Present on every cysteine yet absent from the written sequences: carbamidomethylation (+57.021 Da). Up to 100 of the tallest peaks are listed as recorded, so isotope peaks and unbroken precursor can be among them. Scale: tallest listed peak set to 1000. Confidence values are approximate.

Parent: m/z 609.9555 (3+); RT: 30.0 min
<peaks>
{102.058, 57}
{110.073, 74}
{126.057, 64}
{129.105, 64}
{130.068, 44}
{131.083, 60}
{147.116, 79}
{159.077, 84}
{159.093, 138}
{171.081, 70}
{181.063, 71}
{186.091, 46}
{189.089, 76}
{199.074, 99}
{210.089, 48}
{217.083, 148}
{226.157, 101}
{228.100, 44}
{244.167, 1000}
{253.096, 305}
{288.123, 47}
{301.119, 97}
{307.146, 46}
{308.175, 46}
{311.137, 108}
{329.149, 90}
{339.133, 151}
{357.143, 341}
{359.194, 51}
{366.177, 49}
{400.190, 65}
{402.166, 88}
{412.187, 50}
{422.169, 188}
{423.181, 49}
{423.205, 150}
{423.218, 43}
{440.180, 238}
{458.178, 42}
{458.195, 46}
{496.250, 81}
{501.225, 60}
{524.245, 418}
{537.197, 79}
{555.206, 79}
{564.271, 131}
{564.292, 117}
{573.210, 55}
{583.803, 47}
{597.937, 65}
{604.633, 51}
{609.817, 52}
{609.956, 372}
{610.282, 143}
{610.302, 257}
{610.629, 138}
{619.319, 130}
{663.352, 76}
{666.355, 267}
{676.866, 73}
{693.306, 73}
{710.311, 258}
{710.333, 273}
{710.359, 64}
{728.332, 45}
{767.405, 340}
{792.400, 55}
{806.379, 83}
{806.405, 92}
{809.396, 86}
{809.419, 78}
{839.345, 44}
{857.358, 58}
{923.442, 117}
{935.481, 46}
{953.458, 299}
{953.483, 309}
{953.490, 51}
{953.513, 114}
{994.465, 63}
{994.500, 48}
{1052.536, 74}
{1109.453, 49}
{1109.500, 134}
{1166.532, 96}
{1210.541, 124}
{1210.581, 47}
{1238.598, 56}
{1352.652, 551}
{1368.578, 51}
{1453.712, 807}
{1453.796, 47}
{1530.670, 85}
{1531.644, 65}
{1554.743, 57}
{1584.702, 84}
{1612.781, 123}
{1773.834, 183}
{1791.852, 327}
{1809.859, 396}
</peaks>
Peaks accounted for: y2 244.167; y13 1453.712; y12 1352.652; precursor^3 609.956; b4-H2O 357.143; y7 767.405; y8 953.483; y6 666.355; b2 217.083; Imm-W 159.093; y11^2 619.319; b2-H2O 199.074; int GT 159.077; b15 1584.702; y15^2 806.379; y4 496.250; a2 189.089; y9 1052.536; Imm-H 110.073; b9-H2O 857.358; y14 1554.743; b6-H2O 573.210; y3 359.194; int LHD 366.177; y10^2 583.803; b5-H2O 458.195; y8-H2O 935.481
Leading candidate: ESGTTDANVWTGLHDPK
Certainty: confident
Other contenders: nothing close
Chemical formula: C78H118N22O29
Precursor mass error: +0.6 ppm
Taxon: Mus musculus

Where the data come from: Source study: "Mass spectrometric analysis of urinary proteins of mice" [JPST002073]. The material is from Mus musculus. The study identifies urinary proteins that rise when proximal tubular endocytic uptake via megalin is lost. Urine from conditional megalin knockout mice was compared with control mice, and urine from cilastatin-treated C57BL/6J mice with vehicle-treated mice, with four mice per group and two injections per sample. Experimental condition: material: urine. For digestion, trypsin was used. Instrument: TripleTOF 5600.